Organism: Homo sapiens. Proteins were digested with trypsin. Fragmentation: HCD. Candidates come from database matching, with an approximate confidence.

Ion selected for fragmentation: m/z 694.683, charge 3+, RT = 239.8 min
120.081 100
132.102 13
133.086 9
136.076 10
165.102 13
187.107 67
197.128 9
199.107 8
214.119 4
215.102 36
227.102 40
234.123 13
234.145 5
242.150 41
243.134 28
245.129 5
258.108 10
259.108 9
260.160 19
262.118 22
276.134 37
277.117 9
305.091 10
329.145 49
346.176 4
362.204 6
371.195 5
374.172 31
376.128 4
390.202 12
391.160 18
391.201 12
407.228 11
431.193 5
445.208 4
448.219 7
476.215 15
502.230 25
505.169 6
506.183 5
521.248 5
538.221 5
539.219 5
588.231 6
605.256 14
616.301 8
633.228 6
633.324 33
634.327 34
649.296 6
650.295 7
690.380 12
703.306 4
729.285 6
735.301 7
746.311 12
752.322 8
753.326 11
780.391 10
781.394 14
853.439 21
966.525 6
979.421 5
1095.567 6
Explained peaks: 853.439 -> y7, 746.311 -> b6, 690.380 -> y6, 136.076 -> imm. Y, 305.091 -> b2, 505.169 -> b4, 362.204 -> y3, 633.228 -> b5, 966.525 -> y8, 729.285 -> b6-NH3, 1095.567 -> y9, 234.145 -> y2, 376.128 -> b3
Assignment: (carb)-NM(ox)AEQIIQEIYSQIQSK
Confidence in the match: 0.40